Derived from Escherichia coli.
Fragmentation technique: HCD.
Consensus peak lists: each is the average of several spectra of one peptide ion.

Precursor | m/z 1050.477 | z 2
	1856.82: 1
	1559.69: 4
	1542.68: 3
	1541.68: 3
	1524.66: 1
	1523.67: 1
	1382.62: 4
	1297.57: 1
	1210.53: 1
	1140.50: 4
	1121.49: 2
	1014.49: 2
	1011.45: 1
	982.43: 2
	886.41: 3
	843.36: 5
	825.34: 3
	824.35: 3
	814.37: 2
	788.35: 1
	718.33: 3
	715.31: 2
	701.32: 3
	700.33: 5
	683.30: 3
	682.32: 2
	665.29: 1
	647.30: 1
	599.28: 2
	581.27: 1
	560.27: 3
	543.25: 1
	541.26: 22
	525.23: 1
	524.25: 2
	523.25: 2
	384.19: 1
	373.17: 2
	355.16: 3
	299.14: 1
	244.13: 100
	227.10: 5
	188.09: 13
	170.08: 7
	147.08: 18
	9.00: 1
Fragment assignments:
147.08,y_1
244.13,y_2
373.17,y_3
541.26,y_5
1382.62,y_14
560.27,b_6
647.30,b_7
718.33,b_8
1014.49,b_11
1559.69,b_17
1856.82,b_20
227.10,y_2-NH3
355.16,y_3-H2O
523.25,y_5-H2O
1523.67,y_16-NH3
700.33,b_8-H2O
701.32,b_8-NH3
1541.68,b_17-H2O
1542.68,b_17-NH3
384.19,internal-PAQS
599.28,internal-PAQSSQ
1524.66,y_16-NH3 13C
Plausible peptides:
1. TTSGNVSAPAQSSQDGAPAEPQ (0.90)
Molecular formula: C84H134N26O37 | Calculated monoisotopic mass: 2098.9403 Da | Matched intensity: 75% | Source protein: Uncharacterized protein YnfD (ynfD, P76172) | Organism: Escherichia coli